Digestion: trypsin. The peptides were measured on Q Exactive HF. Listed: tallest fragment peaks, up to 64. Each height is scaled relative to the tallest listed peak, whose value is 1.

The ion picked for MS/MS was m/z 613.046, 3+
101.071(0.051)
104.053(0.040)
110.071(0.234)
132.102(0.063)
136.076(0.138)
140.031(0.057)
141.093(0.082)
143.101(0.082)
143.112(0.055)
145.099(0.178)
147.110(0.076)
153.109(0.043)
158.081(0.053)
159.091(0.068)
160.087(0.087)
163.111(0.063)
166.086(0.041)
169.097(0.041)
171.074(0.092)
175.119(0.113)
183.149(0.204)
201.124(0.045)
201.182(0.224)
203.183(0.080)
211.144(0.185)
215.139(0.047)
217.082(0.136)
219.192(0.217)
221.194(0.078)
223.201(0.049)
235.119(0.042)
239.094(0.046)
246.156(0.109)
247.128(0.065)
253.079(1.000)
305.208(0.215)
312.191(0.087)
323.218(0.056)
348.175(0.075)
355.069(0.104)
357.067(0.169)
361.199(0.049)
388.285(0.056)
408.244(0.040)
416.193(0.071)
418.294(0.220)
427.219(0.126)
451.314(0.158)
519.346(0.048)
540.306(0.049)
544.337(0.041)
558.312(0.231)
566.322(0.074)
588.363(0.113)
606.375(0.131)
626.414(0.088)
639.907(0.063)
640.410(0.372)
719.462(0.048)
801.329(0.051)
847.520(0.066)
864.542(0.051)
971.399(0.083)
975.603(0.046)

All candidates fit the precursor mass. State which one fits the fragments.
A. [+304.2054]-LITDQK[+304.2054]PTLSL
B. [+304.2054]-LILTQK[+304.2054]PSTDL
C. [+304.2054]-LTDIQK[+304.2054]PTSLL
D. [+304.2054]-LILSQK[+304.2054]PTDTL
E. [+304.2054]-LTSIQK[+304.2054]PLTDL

E
Matching b and y ions: 2 for A, 4 for B, 3 for C, 3 for D and 10 for E.

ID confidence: high, 99%
Peak labels: 101.071 is imm. Q, 132.102 is y1, 247.128 is y2, 312.191 is int. PLT, 348.175 is y3, 418.294 is b1, 427.219 is int. PLTD, 519.346 is b2, 540.306 is y5-H2O, 558.312 is y5, 588.363 is b3-H2O, 606.375 is b3, 640.410 is b6++, 719.462 is b4, 847.520 is b5